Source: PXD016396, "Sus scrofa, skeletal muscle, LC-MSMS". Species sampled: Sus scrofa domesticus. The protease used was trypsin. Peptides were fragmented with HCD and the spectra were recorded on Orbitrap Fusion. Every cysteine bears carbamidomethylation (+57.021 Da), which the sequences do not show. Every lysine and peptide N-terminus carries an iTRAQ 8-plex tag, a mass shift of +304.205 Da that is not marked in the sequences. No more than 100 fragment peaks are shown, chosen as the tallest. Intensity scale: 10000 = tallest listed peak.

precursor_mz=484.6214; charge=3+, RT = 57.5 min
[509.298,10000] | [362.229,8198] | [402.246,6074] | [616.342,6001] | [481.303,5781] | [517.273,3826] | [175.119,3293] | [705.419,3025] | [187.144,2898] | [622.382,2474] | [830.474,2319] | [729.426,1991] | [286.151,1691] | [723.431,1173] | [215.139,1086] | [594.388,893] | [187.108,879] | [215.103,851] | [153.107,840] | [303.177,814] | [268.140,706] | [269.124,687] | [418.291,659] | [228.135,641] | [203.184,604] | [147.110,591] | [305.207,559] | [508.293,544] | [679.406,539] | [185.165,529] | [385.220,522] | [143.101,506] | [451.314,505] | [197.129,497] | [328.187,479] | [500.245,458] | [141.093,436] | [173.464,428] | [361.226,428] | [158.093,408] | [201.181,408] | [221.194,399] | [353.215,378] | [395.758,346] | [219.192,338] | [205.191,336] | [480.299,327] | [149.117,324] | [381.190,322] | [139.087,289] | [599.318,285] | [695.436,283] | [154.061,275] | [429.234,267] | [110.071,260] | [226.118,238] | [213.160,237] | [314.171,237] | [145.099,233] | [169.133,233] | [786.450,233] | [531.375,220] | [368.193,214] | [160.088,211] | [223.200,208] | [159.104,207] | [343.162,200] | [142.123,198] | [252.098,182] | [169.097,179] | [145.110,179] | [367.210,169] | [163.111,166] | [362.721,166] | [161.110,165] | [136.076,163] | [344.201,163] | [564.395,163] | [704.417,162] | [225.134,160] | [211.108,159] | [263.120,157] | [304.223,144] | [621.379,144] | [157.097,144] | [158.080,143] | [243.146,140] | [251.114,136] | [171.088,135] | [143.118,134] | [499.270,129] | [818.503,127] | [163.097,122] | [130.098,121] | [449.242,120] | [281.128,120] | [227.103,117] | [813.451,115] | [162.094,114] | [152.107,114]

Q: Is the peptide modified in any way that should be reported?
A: No.

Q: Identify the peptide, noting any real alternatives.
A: GFITIVDVQR
P(correct): 0.99

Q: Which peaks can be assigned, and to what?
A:
  158.09 y1-NH3
  175.12 y1
  185.17 internal IV-CO
  187.11 internal VD-CO
  187.14 internal IT-CO
  197.13 internal IT-H2O
  213.16 internal IV
  215.10 internal VD
  215.14 internal IT
  228.14 internal VQ
  286.15 y2-NH3
  303.18 y2
  314.17 internal VDV
  328.19 internal IVD
  343.16 internal DVQ
  385.22 y3-NH3
  402.25 y3
  429.23 internal TIVD
  481.30 a2
  500.25 y4-NH3
  509.30 b2
  517.27 y4
  594.39 a3
  599.32 y5-NH3
  616.34 y5
  622.38 b3
  695.44 a4
  705.42 b4-H2O
  723.43 b4
  729.43 y6
  813.45 y7-NH3
  818.50 b5-H2O
  830.47 y7

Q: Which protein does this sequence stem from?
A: Glycerol-3-phosphate dehydrogenase (GPD2, A0A286ZKW5), residues 693 to 702 (other genes whose proteins hold it: 3).

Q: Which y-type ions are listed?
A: y1, y2, y3, y4, y5, y6 and y7.

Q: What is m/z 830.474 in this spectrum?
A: m/z 830.474 corresponds to y7, i.e. the last 7 residues (TIVDVQR), charge 1+.

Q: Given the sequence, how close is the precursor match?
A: Theory gives m/z 484.6223; the error is then -1.9 ppm.